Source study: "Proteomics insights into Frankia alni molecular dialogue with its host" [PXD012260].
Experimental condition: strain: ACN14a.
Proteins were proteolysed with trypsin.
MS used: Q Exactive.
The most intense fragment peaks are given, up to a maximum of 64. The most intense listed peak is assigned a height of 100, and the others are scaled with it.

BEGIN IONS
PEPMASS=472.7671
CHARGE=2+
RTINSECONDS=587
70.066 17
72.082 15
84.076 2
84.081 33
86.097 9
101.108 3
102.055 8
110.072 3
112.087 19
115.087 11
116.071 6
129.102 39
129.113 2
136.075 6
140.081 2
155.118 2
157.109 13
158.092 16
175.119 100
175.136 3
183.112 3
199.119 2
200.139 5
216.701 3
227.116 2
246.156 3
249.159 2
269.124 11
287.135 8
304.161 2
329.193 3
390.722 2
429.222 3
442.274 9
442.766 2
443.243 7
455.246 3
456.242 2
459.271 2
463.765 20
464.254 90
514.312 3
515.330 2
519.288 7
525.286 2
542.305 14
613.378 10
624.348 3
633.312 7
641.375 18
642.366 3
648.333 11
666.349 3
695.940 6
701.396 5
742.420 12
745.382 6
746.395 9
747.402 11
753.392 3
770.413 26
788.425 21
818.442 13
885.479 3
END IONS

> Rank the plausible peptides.
RSQGLVER
ID confidence: very high, 99%

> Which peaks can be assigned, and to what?
imm V	72.08
imm L/I	86.10
imm E	102.06
imm R-NH3	112.09
a1	129.11
y1-H2O	157.11
y1-NH3	158.09
y1	175.12
b2-NH3	227.12
y2-NH3	287.14
y2	304.16
b4	429.22
precursor-H2O++	463.77
precursor-NH3++	464.25
a5	514.31
b5-NH3	525.29
b5	542.31
a6	613.38
b6-NH3	624.35
b6	641.38
y6	701.40
a7	742.42
b7-NH3	753.39
b7	770.41
y7	788.43

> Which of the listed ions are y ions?
y1, y2, y6 and y7.

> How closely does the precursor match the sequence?
The calculated m/z equals 472.7672; accordingly, the error equals -0.3 ppm.

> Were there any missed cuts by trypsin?
It contains 1, located after R1.